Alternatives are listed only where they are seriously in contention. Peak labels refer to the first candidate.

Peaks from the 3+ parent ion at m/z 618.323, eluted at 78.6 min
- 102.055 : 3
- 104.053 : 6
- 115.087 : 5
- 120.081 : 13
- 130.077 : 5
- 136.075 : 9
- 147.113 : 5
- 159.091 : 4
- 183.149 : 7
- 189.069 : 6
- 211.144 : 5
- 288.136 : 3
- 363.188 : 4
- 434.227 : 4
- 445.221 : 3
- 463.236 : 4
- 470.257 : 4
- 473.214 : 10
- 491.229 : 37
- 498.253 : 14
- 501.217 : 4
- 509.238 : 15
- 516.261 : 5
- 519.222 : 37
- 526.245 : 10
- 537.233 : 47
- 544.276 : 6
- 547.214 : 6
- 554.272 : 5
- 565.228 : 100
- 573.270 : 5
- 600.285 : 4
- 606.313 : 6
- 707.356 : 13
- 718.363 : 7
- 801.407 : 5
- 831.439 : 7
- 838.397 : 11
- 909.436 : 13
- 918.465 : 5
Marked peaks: 104.05 -> imm(M), 136.08 -> imm(Y), 147.11 -> y1+, 189.07 -> b2+, 288.14 -> b3+, 363.19 -> y3+, 434.23 -> y4+, 606.31 -> y6+, 707.36 -> y7+, 718.36 -> b7+, 831.44 -> b8+, 838.40 -> y8+, 909.44 -> y9+
Candidate: MGVPIYGILAMTATATDK
Conf.: very high
Not ruled out: n/a
PTMs: none
Formula: C82H137N19O25S2
Explained intensity: 20%
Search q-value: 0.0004
Measured neutral mass: 1851.947 Da
Order not shown by the fragments: M1-G2, P4-G7, A13-T14, T16-D17

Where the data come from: The enzyme used for digestion was trypsin.